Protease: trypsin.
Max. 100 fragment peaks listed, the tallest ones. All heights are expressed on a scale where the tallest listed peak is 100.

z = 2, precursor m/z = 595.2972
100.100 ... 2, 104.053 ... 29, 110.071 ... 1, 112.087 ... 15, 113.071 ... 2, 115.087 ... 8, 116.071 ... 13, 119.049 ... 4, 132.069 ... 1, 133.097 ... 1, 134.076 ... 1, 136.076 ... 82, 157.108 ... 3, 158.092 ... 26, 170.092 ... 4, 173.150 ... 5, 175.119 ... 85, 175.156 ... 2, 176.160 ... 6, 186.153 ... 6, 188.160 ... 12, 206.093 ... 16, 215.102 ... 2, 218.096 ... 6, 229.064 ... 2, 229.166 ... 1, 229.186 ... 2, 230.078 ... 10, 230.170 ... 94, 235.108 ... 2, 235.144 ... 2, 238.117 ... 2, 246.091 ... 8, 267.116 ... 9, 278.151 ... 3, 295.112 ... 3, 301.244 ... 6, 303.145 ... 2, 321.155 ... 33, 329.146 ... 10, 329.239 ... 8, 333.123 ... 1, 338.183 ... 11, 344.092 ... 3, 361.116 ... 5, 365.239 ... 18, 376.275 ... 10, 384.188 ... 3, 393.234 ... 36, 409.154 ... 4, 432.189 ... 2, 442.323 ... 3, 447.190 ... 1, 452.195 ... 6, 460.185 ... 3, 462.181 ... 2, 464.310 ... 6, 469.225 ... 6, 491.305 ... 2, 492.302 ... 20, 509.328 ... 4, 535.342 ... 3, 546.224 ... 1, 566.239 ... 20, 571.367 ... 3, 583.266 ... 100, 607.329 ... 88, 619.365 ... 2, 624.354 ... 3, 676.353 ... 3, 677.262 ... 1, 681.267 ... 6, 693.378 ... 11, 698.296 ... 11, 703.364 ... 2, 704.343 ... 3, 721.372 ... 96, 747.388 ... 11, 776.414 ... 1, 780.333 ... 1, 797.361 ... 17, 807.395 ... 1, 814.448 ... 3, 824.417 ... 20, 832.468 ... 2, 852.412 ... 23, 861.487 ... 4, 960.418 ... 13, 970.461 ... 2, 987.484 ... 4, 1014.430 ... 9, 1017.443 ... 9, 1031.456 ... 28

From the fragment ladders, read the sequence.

Charge 2+ and m/z 595.2972 put the neutral mass of the precursor at 1188.580 Da.

y series, read from the C-terminus, starting from water plus a proton (19.018):
y1 175.119: +156.101 = R
y2 338.183: +163.064 = Y
y3 469.225: +131.042 = M
y4 583.266: +114.041 = N
y5 698.296: +115.030 = D
y6 797.361: +99.065 = V
Final y -> MH+: 392.23 = Y with the terminal +229.16

Take a proton (1.007) as the start and read the b series from the N-terminus:
b1 393.234: +392.227 = Y with the terminal +229.16
b2 492.302: +99.068 = V
b3 607.329: +115.027 = D
b4 721.372: +114.043 = N
b5 852.412: +131.040 = M
Gap between the last b ion and the whole peptide (MH+, less water): 319.16 = maybe R + Y; order not shown

Result: (tmt)-YVDNMYR, 1188.580 Da (calculated).

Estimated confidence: 0.99
Identified fragments: 175.119 (y1), 338.183 (y2), 469.225 (y3), 583.266 (y4), 698.296 (y5), 797.361 (y6), 393.234 (b1), 492.302 (b2), 607.329 (b3), 721.372 (b4), 852.412 (b5), 157.108 (y1-H2O), 158.092 (y1-NH3), 321.155 (y2-NH3), 452.195 (y3-NH3), 566.239 (y4-NH3), 681.267 (y5-NH3), 780.333 (y6-NH3), 703.364 (b4-H2O), 704.343 (b4-NH3), 365.239 (a1), 464.310 (a2), 693.378 (a4), 824.417 (a5), 215.102 (int(VD)), 218.096 (int(NM-CO)), 230.078 (int(DN)), 246.091 (int(NM)), 267.116 (int(MY-CO)), 295.112 (int(MY)), 329.146 (int(VDN)), 361.116 (int(DNM)), 409.154 (int(NMY)), 460.185 (int(VDNM)), 104.053 (immonium M), 112.087 (immonium R-NH3), 136.076 (immonium Y), 230.170 (cleaved tag)